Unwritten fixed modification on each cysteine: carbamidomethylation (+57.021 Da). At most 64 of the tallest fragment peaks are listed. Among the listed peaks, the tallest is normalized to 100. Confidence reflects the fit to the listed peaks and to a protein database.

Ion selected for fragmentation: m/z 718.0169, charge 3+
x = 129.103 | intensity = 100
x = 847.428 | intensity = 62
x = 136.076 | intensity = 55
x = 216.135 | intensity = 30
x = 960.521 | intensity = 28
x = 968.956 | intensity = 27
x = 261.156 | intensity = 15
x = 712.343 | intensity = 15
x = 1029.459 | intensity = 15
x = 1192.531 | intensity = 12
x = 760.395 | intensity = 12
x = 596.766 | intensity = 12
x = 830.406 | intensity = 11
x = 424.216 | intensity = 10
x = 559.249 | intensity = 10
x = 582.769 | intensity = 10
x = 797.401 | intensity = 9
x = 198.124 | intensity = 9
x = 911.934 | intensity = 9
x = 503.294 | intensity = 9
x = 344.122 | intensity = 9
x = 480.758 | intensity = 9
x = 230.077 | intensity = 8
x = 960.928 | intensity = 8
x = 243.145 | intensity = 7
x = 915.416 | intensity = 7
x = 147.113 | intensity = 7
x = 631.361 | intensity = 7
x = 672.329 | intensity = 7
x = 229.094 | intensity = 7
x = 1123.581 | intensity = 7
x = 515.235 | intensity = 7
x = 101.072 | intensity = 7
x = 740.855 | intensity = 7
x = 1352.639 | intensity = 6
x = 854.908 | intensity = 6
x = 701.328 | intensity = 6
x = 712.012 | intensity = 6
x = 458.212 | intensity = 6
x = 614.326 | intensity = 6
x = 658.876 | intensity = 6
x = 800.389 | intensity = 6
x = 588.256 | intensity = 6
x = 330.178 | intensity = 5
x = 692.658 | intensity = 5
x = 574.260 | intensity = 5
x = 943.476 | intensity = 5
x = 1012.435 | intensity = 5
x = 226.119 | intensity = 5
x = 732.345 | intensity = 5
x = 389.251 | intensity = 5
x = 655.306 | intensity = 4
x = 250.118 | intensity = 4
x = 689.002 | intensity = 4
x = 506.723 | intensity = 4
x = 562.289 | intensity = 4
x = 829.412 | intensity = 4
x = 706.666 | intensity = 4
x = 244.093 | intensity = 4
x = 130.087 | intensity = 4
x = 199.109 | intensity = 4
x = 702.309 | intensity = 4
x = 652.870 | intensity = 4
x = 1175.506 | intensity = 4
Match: SKNNDLQDNYLSEQNKNK (very high)
PTMs: none | Monoisotopic mass: 2151.0192 Da | Precursor mass error: +4.5 ppm | Matched intensity: 90% | Cleavages seen: 16 of 17 | Protein: Leucine zipper protein 1 (LUZP1, Q86V48) | Residues: 317-334 | Protein's organism: Homo sapiens
Ion assignments:
* 129.103 = y1-H2O
* 847.428 = y7
* 136.076 = imm(Y)
* 216.135 = b2
* 960.521 = y8
* 968.956 = y16 2+
* 261.156 = y2
* 712.343 = precursor-NH3 3+
* 1029.459 = b9
* 1192.531 = b10
* 760.395 = y6
* 596.766 = b10 2+
* 830.406 = y7-NH3
* 424.216 = y7 2+
* 559.249 = b5
* 797.401 = y13 2+
* 198.124 = b2-H2O
* 911.934 = y15 2+
* 503.294 = y4
* 344.122 = int. NND
* 480.758 = y8 2+
* 230.077 = int. ND
* 243.145 = y2-H2O
* 915.416 = b8
* 147.113 = y1
* 672.329 = b6
* 229.094 = int. NN
* 1123.581 = y9
* 515.235 = b9 2+
* 101.072 = imm(Q)
* 740.855 = y12 2+
* 1352.639 = y11
* 854.908 = y14 2+
* 712.012 = precursor-H2O 3+
* 458.212 = b8 2+
* 614.326 = y5-NH3
* 800.389 = b7
* 588.256 = b10-NH3 2+
* 330.178 = b3
* 943.476 = y8-NH3
* 1012.435 = b9-NH3
* 732.345 = y12-NH3 2+
* 389.251 = y3
* 655.306 = b6-NH3
* 689.002 = y17 3+
* 506.723 = b9-NH3 2+
* 562.289 = y9 2+
* 829.412 = y7-H2O
* 244.093 = int. QD
* 130.087 = y1-NH3
* 199.109 = b2-NH3
* 1175.506 = b10-NH3

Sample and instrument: Taxonomy: Homo sapiens. Experimental condition: strain: HUVEC; material: endothelial cell lysate immunoprecipitate; treatment: VEGF; time: 60 min; method: nanoLC-MS/MS Q Exactive, label-free DDA. The protease used was trypsin. The method of fragmentation was HCD.